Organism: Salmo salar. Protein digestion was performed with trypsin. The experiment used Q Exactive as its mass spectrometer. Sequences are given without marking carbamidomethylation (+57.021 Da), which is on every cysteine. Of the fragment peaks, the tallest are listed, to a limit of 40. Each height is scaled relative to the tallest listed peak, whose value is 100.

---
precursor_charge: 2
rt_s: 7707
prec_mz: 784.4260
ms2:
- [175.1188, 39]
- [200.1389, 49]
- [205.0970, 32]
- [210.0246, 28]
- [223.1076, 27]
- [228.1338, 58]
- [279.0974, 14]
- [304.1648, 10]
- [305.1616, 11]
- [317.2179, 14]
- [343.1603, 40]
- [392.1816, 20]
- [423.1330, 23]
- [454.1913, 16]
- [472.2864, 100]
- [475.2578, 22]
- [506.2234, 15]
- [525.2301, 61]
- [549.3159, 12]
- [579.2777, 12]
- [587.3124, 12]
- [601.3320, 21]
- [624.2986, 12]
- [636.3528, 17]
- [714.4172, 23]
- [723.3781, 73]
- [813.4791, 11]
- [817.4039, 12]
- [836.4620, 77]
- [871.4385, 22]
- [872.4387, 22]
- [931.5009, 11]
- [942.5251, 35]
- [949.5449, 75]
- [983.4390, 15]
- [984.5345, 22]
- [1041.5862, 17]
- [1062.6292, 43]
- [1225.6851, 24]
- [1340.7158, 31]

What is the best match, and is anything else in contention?
NLDYLLLSSNLFR
Certainty: 0.99

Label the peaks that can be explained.
175.1188 is y(1); 200.1389 is a(2); 228.1338 is b(2); 279.0974 is internal-DY; 305.1616 is y(2)-17; 343.1603 is b(3); 392.1816 is internal-LDY; 506.2234 is b(4); 549.3159 is y(4); 723.3781 is y(6); 836.4620 is y(7); 949.5449 is y(8); 1062.6292 is y(9); 1225.6851 is y(10); 1340.7158 is y(11)

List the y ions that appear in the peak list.
y1, y4, y6, y7, y8, y9, y10 and y11.

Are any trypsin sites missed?
Zero.

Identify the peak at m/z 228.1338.
The peak at m/z 228.1338 comes from b(2), that is, the first 2 residues (NL), charge 1+.

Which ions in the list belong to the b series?
b2, b3 and b4.